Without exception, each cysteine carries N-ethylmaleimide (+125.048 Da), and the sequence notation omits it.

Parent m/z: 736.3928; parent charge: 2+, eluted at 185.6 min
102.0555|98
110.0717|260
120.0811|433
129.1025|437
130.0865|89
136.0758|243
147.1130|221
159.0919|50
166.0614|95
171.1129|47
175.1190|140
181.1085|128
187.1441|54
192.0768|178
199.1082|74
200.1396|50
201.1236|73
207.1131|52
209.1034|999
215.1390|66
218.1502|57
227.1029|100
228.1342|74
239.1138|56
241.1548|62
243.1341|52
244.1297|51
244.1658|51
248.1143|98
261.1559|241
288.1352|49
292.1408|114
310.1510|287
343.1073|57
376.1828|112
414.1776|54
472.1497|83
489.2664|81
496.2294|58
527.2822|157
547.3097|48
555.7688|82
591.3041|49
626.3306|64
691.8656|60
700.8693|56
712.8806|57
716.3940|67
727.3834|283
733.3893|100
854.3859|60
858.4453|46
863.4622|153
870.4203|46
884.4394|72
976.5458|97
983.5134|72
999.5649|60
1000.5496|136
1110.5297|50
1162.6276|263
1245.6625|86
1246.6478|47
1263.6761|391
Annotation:
147.1130 → y1 +K
261.1559 → y2 +N
376.1828 → y3 +D
489.2664 → y4 +L
716.3940 → y6 +NL
863.4622 → y7 +F
976.5458 → y8 +I
1162.6276 → y9 +W
1263.6761 → y10 +T
700.8693 → y11++ +H
209.1034 → b2 +AH
310.1510 → b3 +T
496.2294 → b4 +W
870.4203 → b7 +IFN
983.5134 → b8 +L
129.1025 → y1-H2O
130.0865 → y1-NH3
244.1297 → y2-NH3
1245.6625 → y10-H2O
1246.6478 → y10-NH3
691.8656 → y11-H2O++
292.1408 → b3-H2O
591.3041 → b5-H2O
181.1085 → a2
727.3834 → precursor-H2O++
200.1396 → internal-NL-CO
228.1342 → internal-NL
239.1138 → internal-HT
288.1352 → internal-TW
110.0717 → Imm-H
120.0811 → Imm-F
159.0919 → Imm-W
Best hit: AHTWIFNLLDNK - 0.90
Formula: C69H102N18O18 | Monoisotopic mass: 1470.7619 Da | Mass error: +6.2 ppm | Bonds covered: 11 of 11 | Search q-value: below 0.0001 | Taxon: Drosophila melanogaster | Neutral mass: 1470.771 Da

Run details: Sampled organism(s): Drosophila melanogaster. Experimental condition: strain: S2R+; material: cells; genotype: control knockdown (lacZ dsRNA). The digesting enzyme was trypsin. Peptides were fragmented with HCD and the spectra were recorded on Q Exactive Plus.